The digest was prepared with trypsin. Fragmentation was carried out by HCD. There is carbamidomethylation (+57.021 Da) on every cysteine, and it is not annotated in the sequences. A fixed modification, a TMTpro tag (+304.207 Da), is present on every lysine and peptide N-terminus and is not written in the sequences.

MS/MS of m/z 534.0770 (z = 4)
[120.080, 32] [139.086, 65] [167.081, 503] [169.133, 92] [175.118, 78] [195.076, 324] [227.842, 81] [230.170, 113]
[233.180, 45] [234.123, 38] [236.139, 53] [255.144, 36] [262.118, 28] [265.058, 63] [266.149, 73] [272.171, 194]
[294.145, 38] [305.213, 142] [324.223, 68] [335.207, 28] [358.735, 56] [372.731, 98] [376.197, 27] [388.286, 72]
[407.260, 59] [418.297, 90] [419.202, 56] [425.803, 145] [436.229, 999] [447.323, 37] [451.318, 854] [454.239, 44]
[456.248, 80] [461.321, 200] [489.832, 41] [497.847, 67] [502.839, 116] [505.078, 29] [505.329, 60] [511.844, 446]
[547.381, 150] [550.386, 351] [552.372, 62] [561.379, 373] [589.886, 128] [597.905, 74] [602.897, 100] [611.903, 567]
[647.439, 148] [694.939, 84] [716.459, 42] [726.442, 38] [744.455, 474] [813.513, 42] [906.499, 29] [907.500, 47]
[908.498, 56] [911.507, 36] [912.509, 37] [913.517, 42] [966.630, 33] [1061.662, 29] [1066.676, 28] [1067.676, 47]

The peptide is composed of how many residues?
11 residues.

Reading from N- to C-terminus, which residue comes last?
The residue is lysine (K).

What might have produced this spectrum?
* LKATVTPS[+79.9663]PVK [secure, 99%]

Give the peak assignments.
internal-PS[+79.9663] = 265.058, intact tag = 305.213, y(3)++ = 324.223, y(4)-H3PO4++ = 358.735, y(5)-H3PO4++ = 407.260, b(1) = 418.297, b(2)++ = 425.803, y(1) = 451.318, y(5)++ = 456.248, b(3)++ = 461.321, b(4)-H2O++ = 502.839, b(4)++ = 511.844, y(2) = 550.386, b(5)-H2O++ = 552.372, b(5)++ = 561.379, b(6)-H2O++ = 602.897, b(6)++ = 611.903, y(3) = 647.439, b(8)-H3PO4++ = 694.939, y(4)-H3PO4 = 716.459, y(5)-H3PO4 = 813.513

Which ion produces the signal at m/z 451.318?
m/z 451.318 corresponds to y(1), i.e. the last residue (K), charge 1+.

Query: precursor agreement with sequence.
A theoretical m/z of 534.0771 puts the error at -0.1 ppm.

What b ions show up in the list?
b1, b2, b3, b4, b5 and b6.

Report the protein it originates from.
Nuclear ubiquitous casein and cyclin-dependent kinase substrate 1 (NUCKS1, Q9H1E3), residues 174 to 184.